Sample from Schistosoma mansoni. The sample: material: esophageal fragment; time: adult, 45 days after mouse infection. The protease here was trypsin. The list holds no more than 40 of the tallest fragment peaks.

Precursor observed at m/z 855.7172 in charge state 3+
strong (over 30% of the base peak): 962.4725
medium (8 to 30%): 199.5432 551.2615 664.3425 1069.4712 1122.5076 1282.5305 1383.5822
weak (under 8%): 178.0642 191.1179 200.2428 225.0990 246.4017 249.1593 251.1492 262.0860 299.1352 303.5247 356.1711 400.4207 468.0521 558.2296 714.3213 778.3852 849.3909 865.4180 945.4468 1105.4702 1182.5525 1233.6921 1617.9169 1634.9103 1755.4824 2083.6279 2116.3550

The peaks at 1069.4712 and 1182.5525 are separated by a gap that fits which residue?
A difference of 113.0813 is observed; it matches leucine or isoleucine (L/I), residue mass 113.0841.

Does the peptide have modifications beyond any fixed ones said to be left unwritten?
Yes. To be listed: carbamidomethylation on C12 and carbamidomethylation on C13.

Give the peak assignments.
- 962.4725: y9
- 1383.5822: y12
- 1122.5076: y10
- 1282.5305: y11
- 551.2615: y5
- 664.3425: y6
- 1069.4712: b9
- 356.1711: b3
- 865.4180: y8
- 1182.5525: b10
- 558.2296: b5
- 778.3852: y7
- 849.3909: b7
- 191.1179: a2
- 945.4468: y9-NH3
- 262.0860: int(TC(cam))
- 299.1352: int(PSN)
- 225.0990: int(HS)

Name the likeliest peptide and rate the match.
FAHSDKYGYITC(cam)C(cam)PSNLGTSMR
Certainty: 99%

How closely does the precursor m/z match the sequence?
The computed m/z is 855.7155; the error is therefore +2.0 ppm.

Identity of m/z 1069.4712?
The peak at m/z 1069.4712 comes from b9, that is, the first 9 residues (FAHSDKYGY), charge 1+.